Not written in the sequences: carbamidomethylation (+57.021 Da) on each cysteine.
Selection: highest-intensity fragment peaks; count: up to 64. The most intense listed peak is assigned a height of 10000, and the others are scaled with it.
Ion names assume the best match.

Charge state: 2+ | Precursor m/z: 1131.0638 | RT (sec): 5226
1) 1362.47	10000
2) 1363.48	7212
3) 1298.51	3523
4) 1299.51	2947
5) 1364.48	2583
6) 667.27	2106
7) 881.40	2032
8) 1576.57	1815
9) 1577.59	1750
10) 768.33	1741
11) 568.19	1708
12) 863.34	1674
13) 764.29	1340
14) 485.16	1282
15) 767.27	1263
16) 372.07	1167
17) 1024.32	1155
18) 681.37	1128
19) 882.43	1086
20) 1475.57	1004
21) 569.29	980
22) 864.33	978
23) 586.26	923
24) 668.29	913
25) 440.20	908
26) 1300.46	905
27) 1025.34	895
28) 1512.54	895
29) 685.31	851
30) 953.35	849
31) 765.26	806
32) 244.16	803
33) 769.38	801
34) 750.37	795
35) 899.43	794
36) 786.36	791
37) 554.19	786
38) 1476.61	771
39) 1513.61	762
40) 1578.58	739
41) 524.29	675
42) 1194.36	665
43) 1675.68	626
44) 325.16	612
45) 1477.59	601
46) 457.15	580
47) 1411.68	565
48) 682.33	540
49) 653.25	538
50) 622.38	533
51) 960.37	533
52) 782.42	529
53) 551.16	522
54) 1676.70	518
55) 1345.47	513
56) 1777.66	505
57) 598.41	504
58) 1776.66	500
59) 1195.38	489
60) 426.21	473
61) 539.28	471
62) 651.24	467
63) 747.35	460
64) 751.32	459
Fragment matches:
524.29	y_4+
653.25	y_5+ +E
767.27	y_6+ +N
953.35	y_7+ +W
1024.32	y_8+ +A
1194.36	y_10+ +GI
1362.47	y_12+ +PA
1475.57	y_13+ +L
1576.57	y_14+ +T
1675.68	y_15+ +V
1776.66	y_16+ +T
244.16	b_3+ +GGE
372.07	b_4+ +Q
485.16	b_5+ +L
586.26	b_6+ +T
685.31	b_7+ +V
786.36	b_8+ +T
899.43	b_9+ +L
1345.47	y_12-NH3+
568.19	b_6-H2O+
667.27	b_7-H2O+
768.33	b_8-H2O+
881.40	b_9-H2O+
457.15	a_5+
1025.34	y_8+ isotope
1195.38	y_10+ isotope
1363.48	y_12+ isotope
1577.59	y_14+ isotope
1676.70	y_15+ isotope
1777.66	y_16+ isotope
Match: GGEQLTVTLPAGIAWNETEM[+15.9949]K
P(correct): 99%
Competing matches: none found
PTMs: oxidation on M20
Calculated mass: 2260.1045 Da
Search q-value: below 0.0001
Protein: Copper amine oxidase domain protein (HMPREF0389_01546, D6GTV7)
Protein's organism: Filifactor alocis
Measured neutral mass: 2260.113 Da
Residues whose order the peaks leave open: G1-E3, P10-A11, G12-I13, T18-K21

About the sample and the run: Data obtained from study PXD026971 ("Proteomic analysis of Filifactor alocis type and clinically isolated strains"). Sample source (organism): Filifactor alocis. Sample conditions: material: cells; medium: fastidious anaerobe agar; time: 3 days; extract: tryptic digest (PreOmics iST). Proteins were digested with trypsin. Tandem mass spectra were obtained on Orbitrap Fusion by means of HCD fragmentation. Expect fragment mass errors of up to 0.5 m/z.